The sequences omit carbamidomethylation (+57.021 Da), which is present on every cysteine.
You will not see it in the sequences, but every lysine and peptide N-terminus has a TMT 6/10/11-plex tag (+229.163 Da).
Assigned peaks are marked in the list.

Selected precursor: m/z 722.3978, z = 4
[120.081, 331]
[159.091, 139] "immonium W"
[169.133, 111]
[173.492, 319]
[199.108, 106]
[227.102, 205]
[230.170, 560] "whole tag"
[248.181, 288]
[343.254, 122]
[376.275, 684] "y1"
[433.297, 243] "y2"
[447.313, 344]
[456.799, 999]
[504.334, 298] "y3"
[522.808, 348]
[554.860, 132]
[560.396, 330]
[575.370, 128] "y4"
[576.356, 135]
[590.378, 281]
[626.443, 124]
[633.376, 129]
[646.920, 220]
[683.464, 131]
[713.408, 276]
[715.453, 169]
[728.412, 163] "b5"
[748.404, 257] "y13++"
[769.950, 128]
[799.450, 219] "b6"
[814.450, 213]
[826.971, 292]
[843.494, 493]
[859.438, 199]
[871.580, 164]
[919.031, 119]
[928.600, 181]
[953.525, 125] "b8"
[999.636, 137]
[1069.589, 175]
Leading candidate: QEALGAPGLPVEPPVPASGEWAAGK (confidence 90%)
Mods: only the fixed ones; Formula: C126[13C]8H210N30[15N]2O38; Theoretical neutral mass: 2885.5693 Da; Precursor error: -2.5 ppm; Bond coverage: 8 of 24; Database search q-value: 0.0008; Precursor neutral mass: 2885.562 Da; Order not fixed by the main ion series: Q1-G5, P7-G8, L9-E12, P13-W21
Looks chimeric with: IVLAGCPEVAGPTLLAK [z=3] - y2 447.313, y3 560.396, b4 626.443, b5 683.464, b6 843.494, y6 871.580, y7 928.600, y8 999.636, b8 1069.589

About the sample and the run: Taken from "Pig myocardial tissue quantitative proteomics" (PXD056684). The analysed material came from Sus scrofa domesticus. The sample: strain: Large White; material: myocardial tissue. The digest was prepared with trypsin. Acquisition details: instrument Orbitrap Fusion, fragmentation HCD.